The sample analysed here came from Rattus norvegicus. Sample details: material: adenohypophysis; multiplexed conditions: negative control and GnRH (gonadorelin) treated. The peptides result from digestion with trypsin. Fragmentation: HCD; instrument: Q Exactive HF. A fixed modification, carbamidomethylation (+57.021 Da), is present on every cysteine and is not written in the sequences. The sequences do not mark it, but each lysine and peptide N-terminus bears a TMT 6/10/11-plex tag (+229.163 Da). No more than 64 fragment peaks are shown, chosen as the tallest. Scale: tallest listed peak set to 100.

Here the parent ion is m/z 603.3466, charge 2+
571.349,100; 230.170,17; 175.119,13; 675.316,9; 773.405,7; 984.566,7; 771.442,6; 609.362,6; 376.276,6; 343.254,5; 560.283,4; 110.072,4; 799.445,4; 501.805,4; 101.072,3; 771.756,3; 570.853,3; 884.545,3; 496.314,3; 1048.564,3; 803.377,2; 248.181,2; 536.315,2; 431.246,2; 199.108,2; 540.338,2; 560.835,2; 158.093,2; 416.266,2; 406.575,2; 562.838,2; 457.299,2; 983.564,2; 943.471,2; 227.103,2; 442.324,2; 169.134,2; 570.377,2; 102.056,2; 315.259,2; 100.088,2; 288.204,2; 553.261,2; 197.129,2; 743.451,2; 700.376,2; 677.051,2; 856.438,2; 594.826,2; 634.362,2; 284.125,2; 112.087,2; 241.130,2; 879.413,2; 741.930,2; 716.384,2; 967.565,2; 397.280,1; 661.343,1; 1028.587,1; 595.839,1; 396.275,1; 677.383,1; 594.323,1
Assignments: {"175.12": "y1", "343.25": "b1", "442.32": "b2", "570.38": "b3", "771.44": "b5", "884.55": "b6", "158.09": "y1-NH3", "700.38": "y6-CH4SO", "799.45": "y7-CH4SO", "315.26": "a1", "571.35": "p-CH4SO²⁺", "594.83": "p-NH3²⁺", "101.07": "immonium Q", "112.09": "immonium R-NH3", "230.17": "tag ion"}
Top candidate: LVQSNLM(+15.99)R - fairly confident, 90%
Formula: C48[13C]4H93N14[15N]O15S
Error: -1.2 ppm
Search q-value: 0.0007
Source protein: Conserved oligomeric Golgi complex subunit 4 (Cog4, A6IZ72)
Protein's organism: Rattus norvegicus